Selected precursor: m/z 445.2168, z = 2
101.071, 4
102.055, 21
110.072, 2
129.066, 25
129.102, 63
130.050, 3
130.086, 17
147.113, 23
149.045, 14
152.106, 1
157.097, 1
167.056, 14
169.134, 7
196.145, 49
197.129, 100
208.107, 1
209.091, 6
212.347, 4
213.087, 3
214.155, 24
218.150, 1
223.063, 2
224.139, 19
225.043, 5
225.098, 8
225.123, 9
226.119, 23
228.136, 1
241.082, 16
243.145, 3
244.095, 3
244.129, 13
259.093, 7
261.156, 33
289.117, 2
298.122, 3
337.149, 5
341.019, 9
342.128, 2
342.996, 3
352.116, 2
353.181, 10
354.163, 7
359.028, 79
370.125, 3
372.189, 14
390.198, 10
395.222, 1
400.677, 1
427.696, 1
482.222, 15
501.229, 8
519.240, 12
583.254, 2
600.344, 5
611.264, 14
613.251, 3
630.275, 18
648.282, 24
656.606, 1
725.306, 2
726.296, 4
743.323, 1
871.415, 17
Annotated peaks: y1+ at 147.113, y2+ at 261.156, y3+ at 390.198, y4+ at 519.240, y5+ at 648.282, b6+ at 743.323, y1-H2O+ at 129.102, y1-NH3+ at 130.086, y2-H2O+ at 243.145, y2-NH3+ at 244.129, y3-H2O+ at 372.189, y4-H2O+ at 501.229, y5-H2O+ at 630.275, b2-H2O+ at 224.139, b2-NH3+ at 225.123, b3-H2O+ at 353.181, b3-NH3+ at 354.163, b4-H2O+ at 482.222, b5-H2O+ at 611.264, b6-H2O+ at 725.306, b6-NH3+ at 726.296, a1+ at 101.071, a2+ at 214.155, E immonium at 102.055
Call: QIEEENK 99%
Theoretical neutral mass: 888.4189 Da
Matched intensity: 46%
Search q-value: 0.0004
Protein: Uncharacterized protein YceH (yceH, O34833)
Residues: 333-339
Residues whose order the peaks leave open: Q1-I2

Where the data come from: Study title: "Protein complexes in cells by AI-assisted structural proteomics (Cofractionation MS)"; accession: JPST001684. The sample is from Bacillus subtilis subsp. subtilis str. 168. Recorded for this sample: strain: 168. The enzyme used for digestion was trypsin. The data come from Q Exactive.